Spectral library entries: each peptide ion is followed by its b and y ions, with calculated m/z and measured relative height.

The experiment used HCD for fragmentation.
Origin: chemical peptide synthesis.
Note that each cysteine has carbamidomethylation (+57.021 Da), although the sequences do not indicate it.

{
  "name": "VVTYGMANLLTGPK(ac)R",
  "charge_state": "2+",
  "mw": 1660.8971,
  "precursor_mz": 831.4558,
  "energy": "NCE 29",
  "peak_mz": [175.1190, 199.1441, 300.1918, 345.2245, 442.2773, 499.2987, 520.2766, 600.3464, 651.3171, 681.8635, 713.4304, 722.3542, 732.3874, 826.5145, 836.3971, 940.5574, 949.4811, 1011.5945, 1062.5652, 1142.6350, 1199.6565, 1362.7198, 1463.7675],
  "height": [14, 45, 37, 2, 23, 86, 10, 100, 7, 9, 83, 4, 8, 33, 5, 68, 12, 75, 2, 33, 91, 32, 35],
  "ion": ["y1", "b2", "b3", "y2", "y3", "y4", "b5", "y5", "b6", "y12(2+)", "y6", "b7", "y13(2+)", "y7", "b8", "y8", "b9", "y9", "b10", "y10", "y11", "y12", "y13"]
}

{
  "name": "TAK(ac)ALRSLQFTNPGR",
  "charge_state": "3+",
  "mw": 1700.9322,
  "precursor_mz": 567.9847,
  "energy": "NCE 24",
  "peak_mz": [173.0921, 272.6455, 329.1932, 342.2136, 343.1976, 346.1797, 385.7296, 410.2090, 414.2347, 442.2716, 443.2361, 506.3009, 527.3188, 544.2838, 579.8351, 588.3176, 630.3589, 644.8597, 680.3782, 683.4199, 687.3804, 691.3522, 765.4310, 770.4519, 800.9495, 819.4108, 883.5359, 1011.5945, 1019.5269],
  "height": [15, 1, 9, 2, 14, 3, 5, 3, 5, 5, 8, 18, 2, 17, 5, 10, 3, 26, 84, 2, 2, 28, 100, 4, 8, 15, 10, 6, 2],
  "ion": ["b2", "y5(2+)", "y3", "b6(2+)", "b3", "y6(2+)", "b7(2+)", "y7(2+)", "b4", "b8(2+)", "y4", "b9(2+)", "b5", "y5", "b10(2+)", "y10(2+)", "b11(2+)", "y11(2+)", "y12(2+)", "b6", "b12(2+)", "y6", "y13(2+)", "b7", "y14(2+)", "y7", "b8", "b9", "y9"]
}

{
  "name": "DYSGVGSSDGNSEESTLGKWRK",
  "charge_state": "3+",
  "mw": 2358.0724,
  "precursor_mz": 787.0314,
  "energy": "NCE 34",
  "peak_mz": [147.1128, 279.0975, 303.2139, 366.1296, 423.1510, 489.2932, 617.3882, 674.4097, 746.3812, 847.4106, 888.5414, 890.9266, 919.4374, 968.9716, 975.5734, 1040.9983, 1104.6160, 1233.6586],
  "height": [82, 62, 18, 16, 20, 40, 18, 70, 58, 28, 24, 44, 100, 20, 44, 16, 38, 24],
  "ion": ["y1", "b2", "y2", "b3", "b4", "y3", "y4", "y5", "y13(2+)", "y15(2+)", "y7", "y16(2+)", "y17(2+)", "y18(2+)", "y8", "y20(2+)", "y9", "y10"]
}

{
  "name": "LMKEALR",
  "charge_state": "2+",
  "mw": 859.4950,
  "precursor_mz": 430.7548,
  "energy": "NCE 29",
  "peak_mz": [175.1190, 245.1318, 288.2030, 308.6925, 359.2401, 374.2127, 488.2827, 502.2694, 616.3777, 686.3906, 747.4182],
  "height": [20, 7, 2, 30, 17, 24, 54, 3, 100, 3, 31],
  "ion": ["y1", "b2", "y2", "y5(2+)", "y3", "y6(2+)", "y4", "b4", "y5", "b6", "y6"]
}

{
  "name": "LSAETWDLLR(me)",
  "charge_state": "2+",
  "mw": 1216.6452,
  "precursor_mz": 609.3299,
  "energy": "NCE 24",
  "peak_mz": [189.1346, 201.1234, 272.1605, 302.2187, 401.2031, 409.2320, 415.3027, 473.7533, 502.2508, 509.2718, 530.3297, 552.7878, 688.3301, 716.4090, 803.3570, 817.4567, 916.4411, 946.4993, 1017.5364, 1029.5251, 1104.5684],
  "height": [13, 42, 8, 11, 26, 9, 12, 6, 11, 22, 38, 12, 4, 74, 3, 100, 2, 52, 78, 3, 42],
  "ion": ["y1", "b2", "b3", "y2", "b4", "y6(2+)", "y3", "y7(2+)", "b5", "y8(2+)", "y4", "y9(2+)", "b6", "y5", "b7", "y6", "b8", "y7", "y8", "b9", "y9"]
}